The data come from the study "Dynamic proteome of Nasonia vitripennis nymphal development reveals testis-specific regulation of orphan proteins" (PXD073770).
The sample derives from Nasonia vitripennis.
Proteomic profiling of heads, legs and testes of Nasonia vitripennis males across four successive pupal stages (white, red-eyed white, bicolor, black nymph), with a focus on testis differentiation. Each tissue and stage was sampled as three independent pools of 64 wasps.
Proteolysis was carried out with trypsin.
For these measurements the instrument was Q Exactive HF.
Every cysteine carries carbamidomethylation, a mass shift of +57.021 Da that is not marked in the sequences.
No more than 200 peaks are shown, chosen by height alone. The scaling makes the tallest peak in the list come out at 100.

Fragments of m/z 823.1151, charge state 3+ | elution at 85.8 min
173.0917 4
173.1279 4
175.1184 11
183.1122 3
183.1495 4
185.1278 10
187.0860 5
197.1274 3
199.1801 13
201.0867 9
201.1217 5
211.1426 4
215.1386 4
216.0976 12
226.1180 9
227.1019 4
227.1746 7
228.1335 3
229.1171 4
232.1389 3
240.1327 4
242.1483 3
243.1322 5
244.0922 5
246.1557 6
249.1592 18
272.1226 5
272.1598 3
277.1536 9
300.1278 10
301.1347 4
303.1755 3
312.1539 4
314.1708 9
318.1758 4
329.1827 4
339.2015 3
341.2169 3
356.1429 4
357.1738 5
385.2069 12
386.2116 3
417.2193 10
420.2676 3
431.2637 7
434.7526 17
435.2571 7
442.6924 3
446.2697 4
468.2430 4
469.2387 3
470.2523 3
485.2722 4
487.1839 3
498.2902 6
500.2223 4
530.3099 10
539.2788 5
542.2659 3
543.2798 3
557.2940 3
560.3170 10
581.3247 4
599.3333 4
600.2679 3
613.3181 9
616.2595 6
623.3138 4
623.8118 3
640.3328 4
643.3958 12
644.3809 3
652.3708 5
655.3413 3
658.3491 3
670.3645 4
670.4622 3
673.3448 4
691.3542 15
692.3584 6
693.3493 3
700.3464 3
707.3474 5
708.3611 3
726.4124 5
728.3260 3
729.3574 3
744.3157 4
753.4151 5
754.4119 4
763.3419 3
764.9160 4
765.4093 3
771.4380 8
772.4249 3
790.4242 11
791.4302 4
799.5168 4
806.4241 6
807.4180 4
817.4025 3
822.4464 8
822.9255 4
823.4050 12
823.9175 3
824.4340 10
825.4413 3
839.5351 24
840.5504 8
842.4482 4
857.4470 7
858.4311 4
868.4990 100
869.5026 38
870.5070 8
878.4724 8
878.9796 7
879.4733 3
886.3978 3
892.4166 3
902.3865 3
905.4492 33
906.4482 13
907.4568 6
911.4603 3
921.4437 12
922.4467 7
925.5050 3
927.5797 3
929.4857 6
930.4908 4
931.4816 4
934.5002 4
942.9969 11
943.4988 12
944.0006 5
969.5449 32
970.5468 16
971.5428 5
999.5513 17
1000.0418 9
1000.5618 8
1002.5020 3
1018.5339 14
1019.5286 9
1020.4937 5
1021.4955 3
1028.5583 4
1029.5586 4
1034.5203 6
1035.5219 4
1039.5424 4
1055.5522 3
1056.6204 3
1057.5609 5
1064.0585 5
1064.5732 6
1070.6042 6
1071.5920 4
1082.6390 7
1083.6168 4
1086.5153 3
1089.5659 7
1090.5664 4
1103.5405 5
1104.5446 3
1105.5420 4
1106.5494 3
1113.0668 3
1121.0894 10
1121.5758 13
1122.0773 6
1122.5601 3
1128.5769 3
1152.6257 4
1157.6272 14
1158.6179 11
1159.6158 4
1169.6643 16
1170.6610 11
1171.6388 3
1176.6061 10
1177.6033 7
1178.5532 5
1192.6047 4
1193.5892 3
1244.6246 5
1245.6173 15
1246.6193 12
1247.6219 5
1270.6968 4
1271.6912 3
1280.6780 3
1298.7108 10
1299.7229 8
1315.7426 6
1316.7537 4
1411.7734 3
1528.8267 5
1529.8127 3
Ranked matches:
1. ILNELENIDDELEKEGIVIIR 90%
Modifications: none | Elemental formula: C108H183N27O38 | Mass error: +0.7 ppm | Bonds covered: 10 of 20 | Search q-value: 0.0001 | Species: Nasonia vitripennis | Order not fixed by the main ion series: N7-I8, D9-L12, E13-K14, G16-I20
Annotated peaks: 999.5513 is y17++ | 199.1801 is a2 | 943.4988 is y16++ isotope | 942.9969 is y16++ | 175.1184 is y1 | 1121.0894 is y19++ | 878.4724 is y15++ | 227.1746 is b2 | 878.9796 is y15++ isotope | 944.0006 is y16++ 2nd isotope | 1528.8267 is y13 | 1064.0585 is y18++ | 764.9160 is y13++ | 934.5002 is y16-NH3++ | 799.5168 is y7 | 341.2169 is b3 | 879.4733 is y15++ 2nd isotope | 470.2523 is b4 | 1056.6204 is y9 | 1055.5522 is y18-NH3++ | 670.4622 is y6
Likely interfering peptide: IYPEEM(ox)IQTGLSAIDVMNSIAR, 3+, precursor 823.08. Ions: 246.1557 is y2 | 277.1536 is b2 | 446.2697 is y4 | 560.3170 is y5 | 691.3542 is y6 | 790.4242 is y7 | 892.4166 is b7 | 905.4492 is y8 | 1018.5339 is y9 | 1089.5659 is y10 | 1176.6061 is y11